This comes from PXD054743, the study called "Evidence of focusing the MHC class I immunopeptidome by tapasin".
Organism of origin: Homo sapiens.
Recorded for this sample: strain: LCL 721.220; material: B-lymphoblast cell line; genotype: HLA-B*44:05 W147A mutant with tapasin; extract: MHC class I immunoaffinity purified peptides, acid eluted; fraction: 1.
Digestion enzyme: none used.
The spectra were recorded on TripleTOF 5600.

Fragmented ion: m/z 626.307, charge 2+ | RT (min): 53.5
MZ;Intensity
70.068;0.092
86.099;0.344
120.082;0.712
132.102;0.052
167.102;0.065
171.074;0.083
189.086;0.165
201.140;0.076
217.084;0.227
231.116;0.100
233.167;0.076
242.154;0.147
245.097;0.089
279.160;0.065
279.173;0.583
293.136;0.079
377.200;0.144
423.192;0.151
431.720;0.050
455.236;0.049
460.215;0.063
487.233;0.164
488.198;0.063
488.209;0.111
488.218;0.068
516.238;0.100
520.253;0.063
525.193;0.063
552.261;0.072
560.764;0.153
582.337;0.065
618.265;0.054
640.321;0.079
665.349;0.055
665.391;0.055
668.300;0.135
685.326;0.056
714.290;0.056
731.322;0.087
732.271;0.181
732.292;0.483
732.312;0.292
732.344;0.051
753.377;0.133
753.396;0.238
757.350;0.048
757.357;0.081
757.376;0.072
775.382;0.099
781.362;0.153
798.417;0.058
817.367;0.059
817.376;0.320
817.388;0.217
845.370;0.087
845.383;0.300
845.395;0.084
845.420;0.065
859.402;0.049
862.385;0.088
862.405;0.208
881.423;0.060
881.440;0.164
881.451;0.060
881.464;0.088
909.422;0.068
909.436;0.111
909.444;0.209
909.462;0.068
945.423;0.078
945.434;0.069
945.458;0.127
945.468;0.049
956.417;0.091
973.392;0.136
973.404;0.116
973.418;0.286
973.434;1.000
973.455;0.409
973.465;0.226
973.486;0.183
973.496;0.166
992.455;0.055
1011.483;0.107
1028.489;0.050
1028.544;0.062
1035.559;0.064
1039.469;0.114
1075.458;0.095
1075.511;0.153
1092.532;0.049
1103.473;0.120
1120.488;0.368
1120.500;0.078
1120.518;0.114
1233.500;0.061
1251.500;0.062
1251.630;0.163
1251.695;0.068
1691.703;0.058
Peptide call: SEDRPM(+15.99)LQFL
Estimated confidence: 0.99
Other candidates: none close
Calculated monoisotopic mass: 1250.5965 Da
Bonds covered: 7 of 9
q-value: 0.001
Source protein: Transmembrane protein 161A (TMEM161A, Q9NX61)
Interpreted peaks:
132.102: y1
279.173: y2
217.084: b2
488.209: b4
293.136: b5++
732.292: b6
845.383: b7
423.192: b7++
973.434: b8
487.233: b8++
1120.518: b9
560.764: b9++
668.300: b6-CH4SO
714.290: b6-H2O
909.444: b8-CH4SO
956.417: b8-NH3
1103.473: b9-NH3
189.086: a2
460.215: a4
817.388: a7
70.068: imm(P)
86.099: imm(L/I)
120.082: imm(F)